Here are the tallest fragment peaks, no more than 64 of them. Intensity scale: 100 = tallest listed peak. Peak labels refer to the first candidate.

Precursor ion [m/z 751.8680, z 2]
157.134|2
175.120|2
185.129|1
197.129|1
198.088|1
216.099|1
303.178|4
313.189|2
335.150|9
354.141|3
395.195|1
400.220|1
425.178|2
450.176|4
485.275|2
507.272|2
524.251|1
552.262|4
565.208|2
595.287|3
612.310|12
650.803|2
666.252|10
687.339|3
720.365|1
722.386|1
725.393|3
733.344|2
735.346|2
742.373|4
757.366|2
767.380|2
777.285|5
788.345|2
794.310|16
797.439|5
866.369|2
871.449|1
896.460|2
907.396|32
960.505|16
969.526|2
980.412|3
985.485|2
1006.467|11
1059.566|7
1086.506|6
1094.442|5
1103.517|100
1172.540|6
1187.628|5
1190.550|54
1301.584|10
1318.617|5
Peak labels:
- 157.134: a2
- 175.120: y1
- 185.129: b2
- 197.129: int(PV)
- 198.088: int(QS-H2O)
- 216.099: int(QS)
- 313.189: b3
- 335.150: y2
- 400.220: b4
- 450.176: y3
- 552.262: y9++
- 565.208: y4
- 650.803: y11-H2O++
- 666.252: y5
- 777.285: y6-NH3
- 794.310: y6
- 907.396: y7
- 1006.467: y8
- 1103.517: y9
- 1172.540: y10-H2O
- 1190.550: y10
- 1301.584: y11-NH3
- 1318.617: y11
Likeliest peptide: ALQSPVLQTDDC[Carbamidomethyl]R
Match probability: 0.99
Next best: none
Modifications: carbamidomethylation on C12
Monoisotopic mass: 1501.7195 Da
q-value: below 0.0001
From protein: HEAT repeat-containing protein (BN1205_106360, B6KR25)
Stretches of unproven order: A1-L2

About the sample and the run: Species in the dataset: Homo sapiens and Toxoplasma gondii RH. Conditions of this sample: strain: RH AP2XII-1 mAID / AP2XI-2 mAID; material: infected human foreskin fibroblast cells; genotype: AP2XII-1 and AP2XI-2 conditional double knockdown (auxin-inducible degron); treatment: indole-3-acetic acid (AP2 depletion); time: 48 h; medium: DMEM with 10% fetal bovine serum. Proteins were proteolysed with trypsin. Data were collected on Q Exactive HF.